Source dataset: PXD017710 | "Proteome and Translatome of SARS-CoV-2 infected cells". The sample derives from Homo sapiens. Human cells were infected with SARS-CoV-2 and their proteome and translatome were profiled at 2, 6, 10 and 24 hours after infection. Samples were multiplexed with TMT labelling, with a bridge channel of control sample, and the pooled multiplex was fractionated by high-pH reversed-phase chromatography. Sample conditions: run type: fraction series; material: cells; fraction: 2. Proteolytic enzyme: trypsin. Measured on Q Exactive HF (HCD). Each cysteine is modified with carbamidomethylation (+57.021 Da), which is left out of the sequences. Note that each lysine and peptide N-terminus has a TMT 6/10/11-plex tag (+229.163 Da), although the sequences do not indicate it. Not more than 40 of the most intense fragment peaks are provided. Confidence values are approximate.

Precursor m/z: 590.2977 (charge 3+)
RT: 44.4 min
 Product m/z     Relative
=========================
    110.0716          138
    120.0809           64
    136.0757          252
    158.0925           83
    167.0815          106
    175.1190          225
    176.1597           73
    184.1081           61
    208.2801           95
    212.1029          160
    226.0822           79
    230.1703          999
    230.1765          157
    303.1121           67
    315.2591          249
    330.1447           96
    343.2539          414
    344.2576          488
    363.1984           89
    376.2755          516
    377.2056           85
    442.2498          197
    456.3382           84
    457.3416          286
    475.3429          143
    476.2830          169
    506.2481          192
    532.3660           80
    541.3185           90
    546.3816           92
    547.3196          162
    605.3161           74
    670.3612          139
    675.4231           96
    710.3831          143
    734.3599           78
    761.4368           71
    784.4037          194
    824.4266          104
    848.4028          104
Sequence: M[+15.9949]EVENPNYALTSR
Estimated probability: 0.99
PTMs: oxidation on M1 | Protein: Protein ITPRID2 (ITPRID2, P28290) | Precursor neutral mass: 1767.871 Da
Peaks accounted for: 136.08: Y immonium, 158.09: y1-NH3, 175.12: y1, 230.17: whole tag, 363.20: y3, 377.21: b1, 442.25: b2-CH4SO, 476.28: y4, 506.25: b2, 541.32: b3-CH4SO, 547.32: y5, 605.32: b3, 670.36: b4-CH4SO, 710.38: y6, 734.36: b4, 784.40: b5-CH4SO, 824.43: y7, 848.40: b5